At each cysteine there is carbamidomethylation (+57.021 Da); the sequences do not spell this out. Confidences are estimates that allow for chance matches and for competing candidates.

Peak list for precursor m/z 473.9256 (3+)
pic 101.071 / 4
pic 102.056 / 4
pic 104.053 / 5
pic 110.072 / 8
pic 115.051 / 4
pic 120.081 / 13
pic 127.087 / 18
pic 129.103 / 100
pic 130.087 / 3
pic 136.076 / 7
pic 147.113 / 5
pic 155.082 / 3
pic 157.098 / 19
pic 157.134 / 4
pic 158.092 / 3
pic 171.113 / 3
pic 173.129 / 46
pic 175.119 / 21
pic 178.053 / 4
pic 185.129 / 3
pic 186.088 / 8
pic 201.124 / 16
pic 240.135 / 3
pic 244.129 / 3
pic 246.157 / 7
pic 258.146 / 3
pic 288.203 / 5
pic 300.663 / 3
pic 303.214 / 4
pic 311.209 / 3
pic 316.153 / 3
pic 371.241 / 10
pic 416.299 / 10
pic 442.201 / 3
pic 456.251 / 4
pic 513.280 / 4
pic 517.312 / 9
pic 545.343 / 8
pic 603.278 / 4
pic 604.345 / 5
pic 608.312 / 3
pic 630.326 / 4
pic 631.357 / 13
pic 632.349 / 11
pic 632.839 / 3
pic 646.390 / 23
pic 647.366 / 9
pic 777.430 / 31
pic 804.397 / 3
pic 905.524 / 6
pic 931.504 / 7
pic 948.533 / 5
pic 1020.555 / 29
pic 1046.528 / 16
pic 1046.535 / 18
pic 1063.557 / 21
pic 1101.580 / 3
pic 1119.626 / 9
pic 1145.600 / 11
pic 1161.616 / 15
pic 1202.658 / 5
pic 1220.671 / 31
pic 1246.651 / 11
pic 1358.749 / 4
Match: GVTVDK(carb)MTELRK (prob. 0.90)
Modifications: carbamylation on K6; Matched intensity: 52%; Bonds covered: 10 of 11; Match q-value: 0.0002; Organism: Enterobacter cloacae; Stretches of unproven order: G1-V2
Ion assignments:
m/z 129.103: a2+
m/z 173.129: int(VT-CO)
m/z 777.430: y6+
m/z 646.390: y5+
m/z 1063.557: y8+
m/z 157.098: b2+
m/z 1046.528: y8-NH3+
m/z 201.124: int(VT)
m/z 1246.651: y10-NH3+
m/z 1145.600: y9-NH3+
m/z 416.299: y3+
m/z 545.343: y4+
m/z 931.504: y7-NH3+
m/z 147.113: y1+
m/z 948.533: y7+
m/z 104.053: imm(M)
m/z 303.214: y2+
m/z 102.056: imm(E)
m/z 258.146: b3+
m/z 240.135: b3-H2O+
m/z 130.087: y1-NH3+
m/z 316.153: int(TVD)

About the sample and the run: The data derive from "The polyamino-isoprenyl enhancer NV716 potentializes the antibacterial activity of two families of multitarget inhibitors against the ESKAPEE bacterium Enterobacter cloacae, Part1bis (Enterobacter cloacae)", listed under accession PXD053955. Source species: Enterobacter cloacae. Recorded for this sample: strain: ATCC 23355; material: cell lysate; extract: streptavidin enrichment of click-labelled proteins. Protease: trypsin. Recorded on Q Exactive Plus. Where isotope peaks gave a fragment's charge, it was converted to its singly charged m/z.